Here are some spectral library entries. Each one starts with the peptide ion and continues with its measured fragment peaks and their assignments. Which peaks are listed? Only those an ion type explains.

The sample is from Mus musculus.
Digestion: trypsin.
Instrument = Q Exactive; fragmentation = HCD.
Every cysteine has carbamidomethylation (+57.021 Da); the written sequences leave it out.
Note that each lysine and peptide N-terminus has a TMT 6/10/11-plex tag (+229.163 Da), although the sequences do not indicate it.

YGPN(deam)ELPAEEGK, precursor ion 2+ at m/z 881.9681
169.097|2 [int PA]
230.170|100 [whole tag]
298.139|3 [int PAE]
365.238|21 [a1]
376.276|15 [y1]
393.233|37 [b1]
422.260|2 [a2]
433.297|33 [y2]
450.255|23 [b2]
562.339|16 [y3]
662.334|78 [b4]
691.380|9 [y4]
791.373|18 [b5]
859.473|45 [y6]
876.465|3 [a6]
904.458|8 [b6]
972.559|12 [y7]
1083.586|10 [y8-H2O]
1101.595|21 [y8]
1216.624|8 [y9]
ID confidence: near certain, 99%

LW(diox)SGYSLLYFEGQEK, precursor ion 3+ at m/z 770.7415
120.081|52 [imm F]
136.076|100 [imm Y]
230.171|48 [whole tag]
249.124|15 [int FE-CO]
277.118|13 [int FE]
283.144|30 [int YF-CO]
311.140|7 [int YF]
343.255|7 [b1]
376.276|73 [y1]
487.309|9 [y2-H2O]
505.319|36 [y2]
561.324|6 [b2]
616.351|7 [y3-NH3]
633.378|11 [y3]
648.356|5 [b3]
673.373|6 [y4-NH3]
690.399|53 [y4]
705.377|28 [b4]
801.432|5 [y5-H2O]
819.440|14 [y5]
840.445|7 [a5]
868.441|14 [b5]
937.462|40 [b6-H2O]
955.472|31 [b6]
966.512|8 [y6]
1050.547|5 [b7-H2O]
1068.557|25 [b7]
1181.648|6 [b8]
ID confidence: very likely, 90%

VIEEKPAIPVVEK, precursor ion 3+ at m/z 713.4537
169.134|7 [int PV-CO]
197.129|7 [int PV]
230.171|100 [whole tag]
301.244|15 [a1]
329.239|23 [b1]
376.276|33 [y1]
442.324|11 [b2]
487.308|5 [y2-H2O]
505.320|18 [y2]
529.337|14 [b5++]
571.368|8 [b3]
577.863|5 [b6++]
578.366|6 [b6++ isotope]
604.388|21 [y3]
613.383|33 [b7++]
613.884|35 [b7++ isotope]
669.924|20 [b8++]
700.408|8 [b4]
703.457|4 [y4]
800.509|41 [y5]
1081.683|7 [y8]
1082.687|8 [y8 isotope]
ID confidence: near certain, 99%

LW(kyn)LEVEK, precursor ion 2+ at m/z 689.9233
230.170|100 [whole tag]
315.260|15 [a1]
343.255|16 [b1]
376.276|32 [y1]
505.319|14 [y2]
533.329|22 [b2]
604.388|11 [y3]
618.418|4 [a3]
646.412|7 [b3]
733.429|8 [y4]
775.456|14 [b4]
846.515|6 [y5]
874.525|4 [b5]
1003.566|3 [b6]
1019.565|6 [y6-NH3]
1036.590|4 [y6]
ID confidence: very likely, 90%

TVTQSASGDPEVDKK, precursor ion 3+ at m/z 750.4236
227.103|4 [int PE]
230.170|50 [whole tag]
303.223|6 [a1]
331.218|22 [b1]
367.271|61 [y2++]
376.276|15 [y1]
402.291|5 [a2]
424.785|4 [y3++]
430.287|16 [b2]
474.319|13 [y4++]
531.334|10 [b3]
587.366|100 [y6++]
659.393|11 [b4]
733.534|9 [y2]
746.425|9 [b5]
817.464|7 [b6]
848.559|4 [y3]
904.492|4 [b7]
947.628|3 [y4]
1076.543|33 [b9]
1173.725|7 [y6]
ID confidence: near certain, 99%